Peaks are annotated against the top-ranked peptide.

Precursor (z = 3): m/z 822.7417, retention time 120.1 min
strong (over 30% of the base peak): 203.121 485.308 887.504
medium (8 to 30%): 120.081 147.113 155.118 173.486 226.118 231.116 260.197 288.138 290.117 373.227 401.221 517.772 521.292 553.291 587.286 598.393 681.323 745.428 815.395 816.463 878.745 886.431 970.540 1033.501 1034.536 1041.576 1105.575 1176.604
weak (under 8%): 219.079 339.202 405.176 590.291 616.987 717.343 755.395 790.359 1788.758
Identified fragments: 147.113 = y1, 260.197 = y2, 485.308 = y4, 598.393 = y5, 745.428 = y6, 816.463 = y7, 887.504 = y8, 1034.536 = y9, 517.772 = y9²⁺, 1105.575 = y10, 553.291 = y10²⁺, 1176.604 = y11, 231.116 = b2, 288.138 = b3, 401.221 = b4, 587.286 = b6, 815.395 = b8, 886.431 = b9, 1033.501 = b10, 970.540 = y9-CH4SO, 1041.576 = y10-CH4SO, 521.292 = y10-CH4SO²⁺, 203.121 = a2, 373.227 = a4, 219.079 = int AM(+15.99), 226.118 = int PQ, 290.117 = int AAM(+15.99), 339.202 = int LPQ, 405.176 = int FEQ, 120.081 = F immonium
Leading candidate: VMGLGELDAFEQAAM(+15.99)AAM(+15.99)LPQLK
Posterior probability: 0.99
Modified residues: oxidation on M15 and oxidation on M18 | Chemical formula: C107H176N26O34S3 | Monoisotopic mass: 2465.2004 Da | Error: +1.1 ppm | Share of listed intensity explained: 84% | Cleavages seen: 17 of 22 | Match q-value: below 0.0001 | Protein's organism: Chlamydomonas reinhardtii | Stretches of unproven order: V1-M2, G5-E6, L7-D8, E11-Q12, P20-Q21

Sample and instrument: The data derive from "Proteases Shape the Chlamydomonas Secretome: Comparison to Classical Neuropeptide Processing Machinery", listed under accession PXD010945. Source organism: Chlamydomonas reinhardtii. The sample: material: soluble secretome of mating gametes; extract: SDS-PAGE gel slice, tryptic digest. Digestion: trypsin. Instrument for these spectra: Orbitrap Fusion.